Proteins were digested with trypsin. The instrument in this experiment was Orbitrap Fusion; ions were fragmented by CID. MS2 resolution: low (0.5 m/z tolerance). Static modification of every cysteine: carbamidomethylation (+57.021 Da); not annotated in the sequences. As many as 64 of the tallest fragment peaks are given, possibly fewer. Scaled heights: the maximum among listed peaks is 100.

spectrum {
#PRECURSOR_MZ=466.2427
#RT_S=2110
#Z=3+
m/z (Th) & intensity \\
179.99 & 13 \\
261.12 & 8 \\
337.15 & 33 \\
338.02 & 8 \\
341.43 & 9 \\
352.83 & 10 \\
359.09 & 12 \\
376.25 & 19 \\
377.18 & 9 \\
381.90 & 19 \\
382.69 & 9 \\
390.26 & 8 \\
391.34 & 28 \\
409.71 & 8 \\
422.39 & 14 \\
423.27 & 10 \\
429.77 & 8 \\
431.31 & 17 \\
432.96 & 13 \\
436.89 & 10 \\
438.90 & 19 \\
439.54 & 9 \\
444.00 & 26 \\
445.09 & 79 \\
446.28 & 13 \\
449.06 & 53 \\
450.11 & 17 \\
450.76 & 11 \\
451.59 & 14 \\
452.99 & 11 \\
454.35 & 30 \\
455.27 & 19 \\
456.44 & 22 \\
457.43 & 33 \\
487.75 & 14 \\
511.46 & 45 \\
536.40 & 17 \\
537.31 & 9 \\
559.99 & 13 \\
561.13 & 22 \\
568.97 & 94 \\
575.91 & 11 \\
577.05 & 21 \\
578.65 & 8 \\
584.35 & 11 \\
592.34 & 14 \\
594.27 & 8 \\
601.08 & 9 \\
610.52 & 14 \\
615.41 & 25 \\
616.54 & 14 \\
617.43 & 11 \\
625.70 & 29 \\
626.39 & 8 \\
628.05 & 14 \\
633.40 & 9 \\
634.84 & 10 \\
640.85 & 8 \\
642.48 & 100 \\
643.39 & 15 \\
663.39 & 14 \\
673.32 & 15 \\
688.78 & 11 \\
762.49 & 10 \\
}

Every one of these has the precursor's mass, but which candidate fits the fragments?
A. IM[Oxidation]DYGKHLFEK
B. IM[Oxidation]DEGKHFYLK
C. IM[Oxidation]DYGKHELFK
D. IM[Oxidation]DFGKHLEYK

Option A. Looking at matched b and y ions, we get 14 for A, 9 for B, 11 for C and 9 for D.

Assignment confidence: secure
Fragment assignments: 642.48 (y10++), 568.97 (y9++), 511.46 (y8++), 337.15 (y5++), 376.25 (b3), 536.40 (y4), 431.31 (b7++), 673.32 (y5), 487.75 (b8++), 261.12 (b2), 429.77 (y7++)